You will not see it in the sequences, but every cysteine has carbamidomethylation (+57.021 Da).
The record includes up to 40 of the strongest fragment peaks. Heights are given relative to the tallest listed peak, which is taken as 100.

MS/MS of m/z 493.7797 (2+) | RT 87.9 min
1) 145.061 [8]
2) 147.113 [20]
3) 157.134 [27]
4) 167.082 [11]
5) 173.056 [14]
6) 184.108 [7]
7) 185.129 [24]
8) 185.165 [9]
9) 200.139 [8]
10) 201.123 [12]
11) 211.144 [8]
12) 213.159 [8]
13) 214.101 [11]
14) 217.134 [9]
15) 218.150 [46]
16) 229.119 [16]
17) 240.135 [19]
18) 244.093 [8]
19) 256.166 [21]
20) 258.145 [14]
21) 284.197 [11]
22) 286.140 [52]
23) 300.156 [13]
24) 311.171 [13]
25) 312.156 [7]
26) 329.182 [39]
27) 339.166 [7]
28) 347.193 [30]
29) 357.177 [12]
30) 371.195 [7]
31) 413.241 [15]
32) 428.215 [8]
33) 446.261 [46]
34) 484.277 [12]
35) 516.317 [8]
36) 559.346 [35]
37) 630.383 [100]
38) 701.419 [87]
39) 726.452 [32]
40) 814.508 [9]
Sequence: GDLAAIVEAK
Est. probability: 99%
Competing matches: none
Molecular formula: C43H75N11O15
Calculated mass: 985.5444 Da
Precursor error: +0.4 ppm
Bond coverage: 8 of 9
Source protein: Bifunctional protein GlmU (glmU, Q6MHV9)
Location: 143-152
Taxon: Bdellovibrio bacteriovorus
Observed mass: 985.545 Da
Fragment ions:
mz,ion
147.113,y1+
218.150,y2+
347.193,y3+
446.261,y4+
559.346,y5+
630.383,y6+
701.419,y7+
814.508,y8+
173.056,b2+
286.140,b3+
357.177,b4+
428.215,b5+
200.139,y2-H2O+
201.123,y2-NH3+
329.182,y3-H2O+
339.166,b4-H2O+
145.061,a2+
258.145,a3+
157.134,LA-CO internal
185.129,LA internal
185.165,IV-CO internal
213.159,IV internal
229.119,DL internal
256.166,LAA internal
284.197,AIV internal
300.156,DLA internal
371.195,DLAA internal
413.241,AIVE internal

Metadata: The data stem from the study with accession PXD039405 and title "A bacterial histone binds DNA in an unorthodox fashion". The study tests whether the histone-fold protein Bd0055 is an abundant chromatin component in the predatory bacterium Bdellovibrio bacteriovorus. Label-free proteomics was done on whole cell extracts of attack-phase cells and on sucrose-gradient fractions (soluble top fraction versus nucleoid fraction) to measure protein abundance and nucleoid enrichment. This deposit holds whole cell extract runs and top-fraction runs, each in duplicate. The peptides come from proteins digested with trypsin. Note that fragmentation was by HCD.